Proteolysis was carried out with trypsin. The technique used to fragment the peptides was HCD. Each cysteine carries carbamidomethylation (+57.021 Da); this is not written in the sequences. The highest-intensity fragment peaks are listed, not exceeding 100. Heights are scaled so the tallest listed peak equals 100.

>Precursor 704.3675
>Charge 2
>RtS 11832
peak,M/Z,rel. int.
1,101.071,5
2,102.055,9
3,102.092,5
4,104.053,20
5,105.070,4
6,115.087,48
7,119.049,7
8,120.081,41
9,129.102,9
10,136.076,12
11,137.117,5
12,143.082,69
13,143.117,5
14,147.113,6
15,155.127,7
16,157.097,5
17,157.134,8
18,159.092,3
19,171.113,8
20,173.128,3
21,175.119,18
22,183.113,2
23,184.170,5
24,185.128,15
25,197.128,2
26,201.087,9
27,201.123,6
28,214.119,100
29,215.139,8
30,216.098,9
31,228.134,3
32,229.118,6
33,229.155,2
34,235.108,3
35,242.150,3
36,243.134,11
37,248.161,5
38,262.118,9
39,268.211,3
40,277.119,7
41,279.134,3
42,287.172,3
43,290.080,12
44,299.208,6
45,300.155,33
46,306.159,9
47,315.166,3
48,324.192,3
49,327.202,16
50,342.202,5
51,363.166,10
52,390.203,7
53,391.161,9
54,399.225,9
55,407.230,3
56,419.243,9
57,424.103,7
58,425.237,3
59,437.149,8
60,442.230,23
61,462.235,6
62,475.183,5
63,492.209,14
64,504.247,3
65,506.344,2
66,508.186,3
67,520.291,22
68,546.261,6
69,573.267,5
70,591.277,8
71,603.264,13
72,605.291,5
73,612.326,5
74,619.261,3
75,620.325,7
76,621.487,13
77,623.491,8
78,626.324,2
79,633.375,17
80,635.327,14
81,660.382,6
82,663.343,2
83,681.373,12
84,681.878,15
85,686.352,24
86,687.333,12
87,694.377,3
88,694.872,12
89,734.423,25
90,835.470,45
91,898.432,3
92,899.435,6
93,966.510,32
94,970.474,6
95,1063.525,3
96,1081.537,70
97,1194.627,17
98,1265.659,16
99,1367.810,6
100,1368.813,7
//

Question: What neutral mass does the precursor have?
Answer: Take the m/z, subtract 1.00728, multiply what remains by 2, and you get 1406.720 Da.

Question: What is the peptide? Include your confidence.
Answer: [+43.0058]-VALDMTTLTIMR
Confidence: confident, 99%

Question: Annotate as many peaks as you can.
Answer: 175.12 y(1), 306.16 y(2), 419.24 y(3), 520.29 y(4), 633.38 y(5), 734.42 y(6), 835.47 y(7), 966.51 y(8), 1081.54 y(9), 1194.63 y(10), 1265.66 y(11), 143.08 b(1), 214.12 b(2), 327.20 b(3), 442.23 b(4), 573.27 b(5), 1063.53 y(9)-H2O, 115.09 a(1), 299.21 a(3), 157.13 int. AL-CO, 185.13 int. AL, 197.13 int. TL-H2O, 201.12 int. LD-CO, 215.14 int. TL, 229.12 int. LD, 300.16 int. ALD, 104.05 imm(M)

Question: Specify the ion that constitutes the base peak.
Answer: Ion b(2) is the peak at m/z 214.119: the first 2 residues (VA), charge 1+.

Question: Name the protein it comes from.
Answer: 26S proteasome regulatory subunit 10B (PSMC6, P62333), residues 98 to 109.

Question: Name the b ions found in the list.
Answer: b1, b2, b3, b4 and b5.

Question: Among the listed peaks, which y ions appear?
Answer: y1, y2, y3, y4, y5, y6, y7, y8, y9, y10 and y11.